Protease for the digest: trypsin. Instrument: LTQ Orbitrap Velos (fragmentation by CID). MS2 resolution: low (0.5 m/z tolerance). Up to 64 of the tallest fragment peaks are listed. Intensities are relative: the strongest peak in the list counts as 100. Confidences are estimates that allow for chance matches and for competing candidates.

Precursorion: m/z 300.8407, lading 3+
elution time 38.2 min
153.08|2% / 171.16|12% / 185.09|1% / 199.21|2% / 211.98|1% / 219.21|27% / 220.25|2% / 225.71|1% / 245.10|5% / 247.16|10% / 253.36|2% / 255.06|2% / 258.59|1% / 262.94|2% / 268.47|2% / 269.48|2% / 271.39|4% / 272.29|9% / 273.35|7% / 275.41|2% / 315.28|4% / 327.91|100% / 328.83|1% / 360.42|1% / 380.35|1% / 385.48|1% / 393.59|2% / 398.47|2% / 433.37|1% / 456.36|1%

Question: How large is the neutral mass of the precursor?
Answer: 899.500 Da; that is (m/z − 1.00728) times 3.

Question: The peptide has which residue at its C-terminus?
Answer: R, that is, arginine.

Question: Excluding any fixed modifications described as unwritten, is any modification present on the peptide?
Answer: No reportable modification.

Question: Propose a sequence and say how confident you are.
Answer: DMLRLPR (prob. 99%)

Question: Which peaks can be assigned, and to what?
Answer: 219.21 (a2 or y5(3+)) | 247.16 (b2) | 255.06 (y2-NH3) | 271.39 (y4(2+)) | 272.29 (y2) | 315.28 (b5(2+)) | 327.91 (y5(2+))

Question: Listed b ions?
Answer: b2 and b5.

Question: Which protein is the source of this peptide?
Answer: Transmembrane protein 190 (TMEM190, A0A8D1UJD2), residues 108 to 114 (shared; other genes: 1).

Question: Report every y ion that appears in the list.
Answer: y2, y4 and y5.

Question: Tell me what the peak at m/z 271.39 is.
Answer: Ion y4(2+) is the peak at m/z 271.39: the last 4 residues (RLPR), charge 2+.